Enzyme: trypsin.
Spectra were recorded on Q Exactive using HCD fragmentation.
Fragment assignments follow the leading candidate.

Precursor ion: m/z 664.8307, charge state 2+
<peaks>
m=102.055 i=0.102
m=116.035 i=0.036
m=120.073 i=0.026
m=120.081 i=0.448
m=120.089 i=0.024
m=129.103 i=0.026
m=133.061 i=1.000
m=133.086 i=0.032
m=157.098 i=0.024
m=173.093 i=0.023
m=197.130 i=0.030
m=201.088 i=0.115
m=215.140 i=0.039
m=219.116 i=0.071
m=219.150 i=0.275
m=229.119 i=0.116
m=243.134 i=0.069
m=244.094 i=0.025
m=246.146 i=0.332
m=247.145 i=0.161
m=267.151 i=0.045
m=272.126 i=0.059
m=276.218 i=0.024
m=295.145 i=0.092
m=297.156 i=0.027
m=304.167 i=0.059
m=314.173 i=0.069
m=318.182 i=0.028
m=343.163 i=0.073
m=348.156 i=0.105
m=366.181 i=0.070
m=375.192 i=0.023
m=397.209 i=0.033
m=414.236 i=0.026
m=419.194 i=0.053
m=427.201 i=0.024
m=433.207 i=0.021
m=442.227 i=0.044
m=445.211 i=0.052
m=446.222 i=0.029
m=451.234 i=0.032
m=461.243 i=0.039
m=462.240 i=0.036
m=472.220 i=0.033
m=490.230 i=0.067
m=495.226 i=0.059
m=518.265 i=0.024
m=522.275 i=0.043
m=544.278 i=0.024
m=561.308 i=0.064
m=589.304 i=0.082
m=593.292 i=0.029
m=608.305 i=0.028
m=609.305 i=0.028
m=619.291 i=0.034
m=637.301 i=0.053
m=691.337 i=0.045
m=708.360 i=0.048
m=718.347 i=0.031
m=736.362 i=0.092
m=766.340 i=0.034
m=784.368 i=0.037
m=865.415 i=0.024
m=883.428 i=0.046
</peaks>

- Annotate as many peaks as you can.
  133.061 (y1), 246.146 (y2), 375.192 (y3), 446.222 (y4), 593.292 (y5), 247.145 (b2), 318.182 (b3), 433.207 (b4), 490.230 (b5), 589.304 (b6), 736.362 (b7), 883.428 (b8), 116.035 (y1-NH3), 229.119 (y2-NH3), 472.220 (b5-H2O), 718.347 (b7-H2O), 865.415 (b8-H2O), 219.150 (a2), 561.308 (a6), 129.103 (internal GV-CO), 157.098 (internal GV), 173.093 (internal AE-CO), 201.088 (internal AE), 215.140 (internal EL-CO), 243.134 (internal EL), 244.094 (internal ADG), 267.151 (internal FF-CO), 272.126 (internal DGV), 295.145 (internal FF), 304.167 (internal GVF), 314.173 (internal AEL), 343.163 (internal VADG), 348.156 (internal FAE), 366.181 (internal FFA), 419.194 (internal DGVF), 451.234 (internal GVFF), 461.243 (internal FAEL), 495.226 (internal FFAE), 102.055 (immonium E), 120.081 (immonium F)

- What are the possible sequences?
  FVADGVFFAELN (confident, 99%)